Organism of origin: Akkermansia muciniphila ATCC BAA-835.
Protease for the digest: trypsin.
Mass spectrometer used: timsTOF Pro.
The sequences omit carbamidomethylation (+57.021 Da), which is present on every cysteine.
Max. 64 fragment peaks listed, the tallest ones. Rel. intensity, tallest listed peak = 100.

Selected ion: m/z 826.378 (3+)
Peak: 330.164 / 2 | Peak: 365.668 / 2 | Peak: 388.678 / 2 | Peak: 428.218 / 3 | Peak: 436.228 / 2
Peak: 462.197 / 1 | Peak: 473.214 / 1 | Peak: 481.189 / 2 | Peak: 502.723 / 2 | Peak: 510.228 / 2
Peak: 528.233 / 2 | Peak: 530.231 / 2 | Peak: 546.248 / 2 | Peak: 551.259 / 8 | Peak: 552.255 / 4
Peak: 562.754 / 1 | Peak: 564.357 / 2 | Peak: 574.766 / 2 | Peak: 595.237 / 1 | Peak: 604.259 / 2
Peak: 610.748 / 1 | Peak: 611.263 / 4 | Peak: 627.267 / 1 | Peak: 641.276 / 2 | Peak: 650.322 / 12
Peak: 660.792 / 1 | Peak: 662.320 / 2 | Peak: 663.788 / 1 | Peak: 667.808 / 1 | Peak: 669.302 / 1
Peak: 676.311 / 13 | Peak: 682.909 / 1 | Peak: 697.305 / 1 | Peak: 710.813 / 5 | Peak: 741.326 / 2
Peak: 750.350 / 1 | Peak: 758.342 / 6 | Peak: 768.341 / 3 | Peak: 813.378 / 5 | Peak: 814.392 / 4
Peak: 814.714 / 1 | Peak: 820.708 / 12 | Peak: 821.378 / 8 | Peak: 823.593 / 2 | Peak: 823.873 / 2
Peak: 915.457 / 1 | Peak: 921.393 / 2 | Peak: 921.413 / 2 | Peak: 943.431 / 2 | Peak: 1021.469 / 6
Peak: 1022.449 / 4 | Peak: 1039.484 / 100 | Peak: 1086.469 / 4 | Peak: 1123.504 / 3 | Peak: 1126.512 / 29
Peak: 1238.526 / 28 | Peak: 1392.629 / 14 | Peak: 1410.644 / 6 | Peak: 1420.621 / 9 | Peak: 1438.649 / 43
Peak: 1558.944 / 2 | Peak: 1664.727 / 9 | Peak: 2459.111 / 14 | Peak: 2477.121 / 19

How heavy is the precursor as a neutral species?
2476.112 Da, calculated as (m/z − 1.00728) × 3.

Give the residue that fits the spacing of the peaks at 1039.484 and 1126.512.
The gap amounts to 87.028; the matching residue is serine (S) at residue mass 87.032.

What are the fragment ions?
436.228 [y3+], 551.259 [y4+], 650.322 [y5+], 813.378 [y6+], 1039.484 [y8+], 1126.512 [y9+], 758.342 [b7+], 921.413 [b8+], 1022.449 [b9+], 1123.504 [b10+], 1238.526 [b11+], 676.311 [b12++], 1438.649 [b13+], 768.341 [b14++], 1664.727 [b15+], 1021.469 [b18++], 669.302 [y11-NH3++], 641.276 [b6-H2O+], 502.723 [b9-H2O++], 1420.621 [b13-H2O+], 710.813 [b13-H2O++], 823.873 [b15-H2O++], 1410.644 [a13+], 820.708 [precursor-NH3+++], 2477.121 [precursor+], 330.164 [int(TDL)], 473.214 [int(FSHT)], 481.189 [int(YTTD)], 604.259 [int(PEYVD)]

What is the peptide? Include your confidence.
GEFSHTVYTTDLSPEYVDFNR - confident

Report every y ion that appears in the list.
y3, y4, y5, y6, y8 and y9.